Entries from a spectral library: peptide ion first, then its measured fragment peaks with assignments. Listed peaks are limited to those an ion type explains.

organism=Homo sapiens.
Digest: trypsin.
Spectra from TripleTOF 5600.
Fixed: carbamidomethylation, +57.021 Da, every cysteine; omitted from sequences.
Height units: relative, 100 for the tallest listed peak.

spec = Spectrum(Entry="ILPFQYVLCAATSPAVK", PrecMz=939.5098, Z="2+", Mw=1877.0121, ms2={86.098: (27, "L/I immonium"), 199.180: (38, "a2"), 268.166: (27, "int PAV"), 414.276: (78, "y4"), 536.255: (94, "int PFQY"), 538.266: (23, "int FQYV"), 635.321: (67, "int PFQYV"), 673.393: (54, "y7"), 744.416: (44, "y8"), 745.398: (40, "b6-NH3"), 826.414: (44, "y15(2+)"), 904.460: (71, "y9"), 1017.556: (71, "y10"), 1116.583: (100, "b9-H2O"), 1116.615: (66, "y11"), 1279.673: (54, "y12"), 1390.714: (48, "y13-NH3"), 1407.751: (54, "y13")})
ID confidence: almost certain